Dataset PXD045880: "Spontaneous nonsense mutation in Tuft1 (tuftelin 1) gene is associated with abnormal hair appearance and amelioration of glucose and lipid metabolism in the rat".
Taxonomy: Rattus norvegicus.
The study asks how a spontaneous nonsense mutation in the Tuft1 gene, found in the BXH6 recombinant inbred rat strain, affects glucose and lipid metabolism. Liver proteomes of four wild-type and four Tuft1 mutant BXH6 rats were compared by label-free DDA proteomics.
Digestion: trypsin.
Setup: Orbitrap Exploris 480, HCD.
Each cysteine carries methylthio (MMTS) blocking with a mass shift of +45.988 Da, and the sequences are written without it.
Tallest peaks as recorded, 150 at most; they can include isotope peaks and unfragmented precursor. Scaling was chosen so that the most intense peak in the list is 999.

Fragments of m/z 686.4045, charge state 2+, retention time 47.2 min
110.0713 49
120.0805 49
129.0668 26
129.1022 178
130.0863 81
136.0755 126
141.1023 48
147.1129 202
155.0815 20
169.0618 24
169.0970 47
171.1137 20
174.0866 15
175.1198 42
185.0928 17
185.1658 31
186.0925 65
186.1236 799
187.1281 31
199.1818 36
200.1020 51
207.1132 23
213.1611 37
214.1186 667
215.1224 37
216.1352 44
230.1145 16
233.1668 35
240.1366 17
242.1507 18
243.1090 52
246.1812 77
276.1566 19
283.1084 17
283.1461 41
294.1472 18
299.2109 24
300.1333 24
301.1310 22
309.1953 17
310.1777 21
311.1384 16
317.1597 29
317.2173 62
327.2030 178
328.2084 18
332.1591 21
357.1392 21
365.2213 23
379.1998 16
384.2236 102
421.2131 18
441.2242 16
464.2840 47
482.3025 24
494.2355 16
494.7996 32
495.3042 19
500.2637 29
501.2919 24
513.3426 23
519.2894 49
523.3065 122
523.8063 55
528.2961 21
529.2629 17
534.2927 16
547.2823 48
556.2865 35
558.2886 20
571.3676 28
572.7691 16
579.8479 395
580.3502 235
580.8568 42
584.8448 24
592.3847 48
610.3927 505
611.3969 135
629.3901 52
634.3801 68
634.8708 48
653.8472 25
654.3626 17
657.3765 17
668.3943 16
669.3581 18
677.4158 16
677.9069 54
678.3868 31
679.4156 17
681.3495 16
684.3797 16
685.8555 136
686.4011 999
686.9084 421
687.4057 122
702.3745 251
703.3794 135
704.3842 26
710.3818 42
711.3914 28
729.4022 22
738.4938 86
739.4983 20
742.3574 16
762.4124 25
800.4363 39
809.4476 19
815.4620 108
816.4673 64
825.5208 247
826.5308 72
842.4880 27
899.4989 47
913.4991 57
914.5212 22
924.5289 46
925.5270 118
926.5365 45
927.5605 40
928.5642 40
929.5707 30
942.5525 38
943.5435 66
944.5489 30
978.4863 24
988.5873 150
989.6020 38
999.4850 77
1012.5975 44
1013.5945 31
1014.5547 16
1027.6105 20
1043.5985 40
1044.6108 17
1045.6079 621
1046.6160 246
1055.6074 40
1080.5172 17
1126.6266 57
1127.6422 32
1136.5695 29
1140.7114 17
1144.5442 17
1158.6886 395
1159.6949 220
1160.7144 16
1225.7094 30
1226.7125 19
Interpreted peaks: 129.1022 [y1-H2O], 130.0863 [y1-NH3], 136.0755 [imm(Y)], 147.1129 [y1], 171.1137 [int(LG)], 185.1658 [int(VL-CO)], 186.1236 [a2], 187.1281 [a2 iso1], 213.1611 [int(VL)], 214.1186 [b2], 215.1224 [b2 iso1], 216.1352 [int(SK)], 246.1812 [y2], 299.2109 [a3], 309.1953 [b3-H2O], 310.1777 [b3-NH3], 317.2173 [y3], 327.2030 [b3], 328.2084 [b3 iso1], 365.2213 [int(PPVA)], 379.1998 [int(YSK)], 384.2236 [b4], 464.2840 [int(PPVAV)], 494.7996 [y9^2+], 495.3042 [y9^2+ iso1], 513.3426 [y5], 519.2894 [b10-H2O^2+], 523.3065 [y10^2+], 523.8063 [y10^2+ iso1], 528.2961 [b10^2+], 547.2823 [b5], 579.8479 [y11^2+], 580.3502 [y11^2+ iso1], 580.8568 [y11^2+ iso2], 610.3927 [y6], 611.3969 [y6 iso1], 629.3901 [y12^2+], 686.4011 [p^2+], 686.9084 [p^2+ iso1], 687.4057 [p^2+ iso2], 738.4938 [y7], 739.4983 [y7 iso1], 762.4124 [b7], 825.5208 [y8], 826.5308 [y8 iso1], 988.5873 [y9], 1027.6105 [y10-H2O], 1045.6079 [y10], 1046.6160 [y10 iso1], 1055.6074 [b10], 1126.6266 [b11], 1158.6886 [y11], 1159.6949 [y11 iso1], 1225.7094 [b12], 1226.7125 [b12 iso1]
Rank 1: NVLGYSKPPVAVK (0.99)
Modified residues: none | Formula: C64H106N16O17 | Precursor mass error: +1.6 ppm | Bond coverage: 11 of 12 | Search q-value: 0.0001 | Protein match: D-2-hydroxyglutarate dehydrogenase, mitochondrial (D2hgdh, P84850) | Protein's organism: Rattus norvegicus | Order taken from the database: P9-V10